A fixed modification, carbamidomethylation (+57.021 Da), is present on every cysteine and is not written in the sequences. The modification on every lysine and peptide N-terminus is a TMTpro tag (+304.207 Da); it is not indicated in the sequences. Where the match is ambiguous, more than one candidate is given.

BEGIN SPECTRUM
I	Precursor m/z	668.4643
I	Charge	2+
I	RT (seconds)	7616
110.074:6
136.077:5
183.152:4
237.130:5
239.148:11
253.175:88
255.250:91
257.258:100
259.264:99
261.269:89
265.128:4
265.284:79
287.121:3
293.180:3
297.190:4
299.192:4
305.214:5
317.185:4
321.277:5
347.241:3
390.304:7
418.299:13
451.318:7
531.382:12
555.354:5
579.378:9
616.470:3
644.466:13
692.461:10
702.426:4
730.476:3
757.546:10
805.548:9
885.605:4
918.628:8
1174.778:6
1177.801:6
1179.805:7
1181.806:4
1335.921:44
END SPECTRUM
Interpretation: LLILAGK, probability 0.60
Labelled peaks:
451.32,y(1)
579.38,y(3)
692.46,y(4)
805.55,y(5)
918.63,y(6)
418.30,b(1)
531.38,b(2)
644.47,b(3)
757.55,b(4)
885.61,b(6)
390.30,a(1)
616.47,a(3)
1335.92,precursor
305.21,whole tag

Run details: Biological source: Cricetulus griseus. Sample conditions: run type: fraction series; strain: CHO-K1 GS; material: cells; extract: tryptic peptides, high pH reversed-phase fraction; fraction: fraction 4. Proteins were cut into peptides with trypsin. Measurements were performed with timsTOF Pro as the instrument.